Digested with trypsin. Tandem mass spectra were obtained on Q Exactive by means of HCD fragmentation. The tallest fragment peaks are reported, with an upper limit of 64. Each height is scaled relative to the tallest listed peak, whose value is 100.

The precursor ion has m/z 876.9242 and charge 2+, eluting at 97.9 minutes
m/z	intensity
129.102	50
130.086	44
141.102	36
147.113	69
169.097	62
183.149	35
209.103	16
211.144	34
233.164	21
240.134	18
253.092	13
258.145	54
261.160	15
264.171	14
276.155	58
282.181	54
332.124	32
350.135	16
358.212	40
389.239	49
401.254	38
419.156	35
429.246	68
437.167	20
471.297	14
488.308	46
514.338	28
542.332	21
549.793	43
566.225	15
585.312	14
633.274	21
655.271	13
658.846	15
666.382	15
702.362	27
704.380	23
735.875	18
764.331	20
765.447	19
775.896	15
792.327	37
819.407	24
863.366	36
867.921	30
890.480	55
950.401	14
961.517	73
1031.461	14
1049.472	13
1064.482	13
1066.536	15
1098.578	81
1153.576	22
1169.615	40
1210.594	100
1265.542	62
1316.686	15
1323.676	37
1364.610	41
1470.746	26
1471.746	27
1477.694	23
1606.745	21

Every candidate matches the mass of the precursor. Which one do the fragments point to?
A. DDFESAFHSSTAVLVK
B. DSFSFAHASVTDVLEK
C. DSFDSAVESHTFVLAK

Select B (DSFSFAHASVTDVLEK).

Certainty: 99%
Explained peaks: y1-H2O+ (129.102) | y1-NH3+ (130.086) | y1+ (147.113) | internal-AH (209.103) | y2-H2O+ (258.145) | y2+ (276.155) | b3-H2O+ (332.124) | b3+ (350.135) | y3+ (389.239) | b4-H2O+ (419.156) | b4+ (437.167) | y4+ (488.308) | y10++ (549.793) | b5-H2O+ (566.225) | y11++ (585.312) | b12++ (633.274) | b6+ (655.271) | y12++ (658.846) | y13++ (702.362) | y6+ (704.380) | a7+ (764.331) | y14++ (775.896) | b7+ (792.327) | y15++ (819.407) | b8+ (863.366) | prec-H2O++ (867.921) | y8+ (890.480) | b9+ (950.401) | y9+ (961.517) | b10-H2O+ (1031.461) | b10+ (1049.472) | y10+ (1098.578) | y11+ (1169.615) | b12+ (1265.542) | y12+ (1316.686) | b13+ (1364.610) | b14+ (1477.694) | b15+ (1606.745)
Probably co-isolated: APIFIGSADDVKDYLK, 2+, precursor 876.46. Ions: b2+ (169.097) | b3+ (282.181) | b4+ (429.246) | b5+ (542.332) | y5+ (666.382) | y6+ (765.447) | y9+ (1066.536) | y10+ (1153.576) | y11+ (1210.594) | y12+ (1323.676) | y13+ (1470.746)